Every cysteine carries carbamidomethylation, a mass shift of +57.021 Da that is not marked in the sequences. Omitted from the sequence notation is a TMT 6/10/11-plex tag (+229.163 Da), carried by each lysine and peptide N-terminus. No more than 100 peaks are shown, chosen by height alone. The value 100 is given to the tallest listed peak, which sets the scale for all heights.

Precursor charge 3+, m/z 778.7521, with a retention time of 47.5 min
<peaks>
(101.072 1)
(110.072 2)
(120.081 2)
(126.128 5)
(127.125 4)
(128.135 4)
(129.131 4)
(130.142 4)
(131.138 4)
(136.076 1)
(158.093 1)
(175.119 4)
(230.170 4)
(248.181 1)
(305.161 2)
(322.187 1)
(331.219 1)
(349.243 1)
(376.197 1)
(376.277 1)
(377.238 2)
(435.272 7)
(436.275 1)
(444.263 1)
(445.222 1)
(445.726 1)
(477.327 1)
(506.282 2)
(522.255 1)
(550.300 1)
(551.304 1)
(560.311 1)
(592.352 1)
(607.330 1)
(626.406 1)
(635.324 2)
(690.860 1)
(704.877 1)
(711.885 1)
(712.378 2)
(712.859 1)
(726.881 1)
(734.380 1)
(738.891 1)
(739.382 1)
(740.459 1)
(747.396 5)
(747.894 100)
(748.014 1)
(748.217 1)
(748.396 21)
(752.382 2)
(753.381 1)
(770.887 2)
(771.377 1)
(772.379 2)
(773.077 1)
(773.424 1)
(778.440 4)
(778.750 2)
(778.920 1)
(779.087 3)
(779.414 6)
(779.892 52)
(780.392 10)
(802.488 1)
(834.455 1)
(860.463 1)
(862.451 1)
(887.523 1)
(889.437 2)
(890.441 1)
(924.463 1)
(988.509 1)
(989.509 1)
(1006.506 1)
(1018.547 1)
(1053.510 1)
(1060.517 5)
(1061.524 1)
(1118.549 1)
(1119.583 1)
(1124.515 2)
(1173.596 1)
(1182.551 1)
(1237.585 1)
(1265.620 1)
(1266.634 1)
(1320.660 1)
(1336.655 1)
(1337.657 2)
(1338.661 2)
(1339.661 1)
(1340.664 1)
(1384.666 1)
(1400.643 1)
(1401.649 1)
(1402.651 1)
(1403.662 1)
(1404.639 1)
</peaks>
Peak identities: reporter (126.128); reporter (127.125); reporter (131.138); cleaved tag (230.170); reporter (130.142); reporter (128.135); reporter (129.131); precursor+++ M+1 (779.087); immonium F (120.081); precursor+++ (778.750); y5 (889.437); y4 (752.382); immonium H (110.072); y5++ (445.222); b1 (331.219); b5 (740.459); y2 (477.327); y6 (988.509); y1 (376.277); y3 (592.352); y5 M+1 (890.441); b6 (887.523); b7 (1018.547); y4-H2O (734.380); b4 (626.406); y4 M+1 (753.381); y5++ M+1 (445.726); immonium Q (101.072)
Proposed peptide: TPVVNFMTQVVHCDTK
Posterior probability: 0.90
Mods: only the fixed ones
Elemental formula: C97[13C]8H170N24[15N]2O29S2
Theoretical neutral mass: 2333.2278 Da
Share of listed intensity explained: 16%
Cleavages seen: 11 of 15
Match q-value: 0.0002
Protein match: Cysteine-rich secretory protein LCCL domain containing 2 (Crispld2, A0A0G2JUW3)
Position in protein: 355-370
Order not fixed by the main ion series: P2-V4, T8-V10

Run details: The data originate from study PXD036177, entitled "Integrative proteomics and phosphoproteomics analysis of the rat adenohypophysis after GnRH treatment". The sample originates from Rattus norvegicus. Sample details: material: adenohypophysis; multiplexed conditions: negative control and GnRH (gonadorelin) treated. The digesting enzyme was trypsin. Setup: Q Exactive HF, HCD.